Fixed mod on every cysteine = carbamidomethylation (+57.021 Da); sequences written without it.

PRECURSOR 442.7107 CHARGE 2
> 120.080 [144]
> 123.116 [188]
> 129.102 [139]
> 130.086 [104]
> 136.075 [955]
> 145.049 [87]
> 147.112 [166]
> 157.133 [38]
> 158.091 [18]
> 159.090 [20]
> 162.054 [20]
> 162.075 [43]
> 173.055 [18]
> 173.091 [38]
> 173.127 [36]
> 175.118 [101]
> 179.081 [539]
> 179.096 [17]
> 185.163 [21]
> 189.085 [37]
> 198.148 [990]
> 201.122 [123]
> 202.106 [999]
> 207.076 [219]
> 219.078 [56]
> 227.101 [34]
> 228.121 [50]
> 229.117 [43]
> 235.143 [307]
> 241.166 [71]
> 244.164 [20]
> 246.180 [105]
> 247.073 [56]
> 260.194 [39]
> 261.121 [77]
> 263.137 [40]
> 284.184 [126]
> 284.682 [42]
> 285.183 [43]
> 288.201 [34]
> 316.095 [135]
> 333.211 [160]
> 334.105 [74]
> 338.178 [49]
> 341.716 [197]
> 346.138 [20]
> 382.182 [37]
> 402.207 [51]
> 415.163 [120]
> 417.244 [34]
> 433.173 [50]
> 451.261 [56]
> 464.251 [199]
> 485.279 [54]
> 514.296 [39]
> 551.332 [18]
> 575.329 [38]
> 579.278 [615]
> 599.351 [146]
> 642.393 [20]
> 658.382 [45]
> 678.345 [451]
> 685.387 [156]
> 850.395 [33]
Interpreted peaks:
- 129.10: y1-H2O
- 130.09: y1-NH3
- 136.08: immonium Y
- 147.11: y1
- 179.08: a1
- 207.08: b1
- 246.18: y2
- 316.10: int. DMS-H2O
- 333.21: y3
- 334.11: int. DMS
- 433.17: int. VDMS
- 464.25: y4
- 579.28: y5
- 678.35: y6
Best candidate: [+43.0058]-YVDMSVK (99%)
PTMs: carbamylation on the N-terminus
Elemental formula: C38H61N9O13S
Calculated monoisotopic mass: 883.4110 Da
Precursor error: -4.6 ppm
Observed mass: 883.407 Da
Stretches of unproven order: none

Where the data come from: The sample was taken from Homo sapiens. The sample: run type: fraction series; strain: HEK293; material: cells; dose: 1 mg peptide; fraction: 01. Digested with trypsin. Note that fragmentation was by HCD.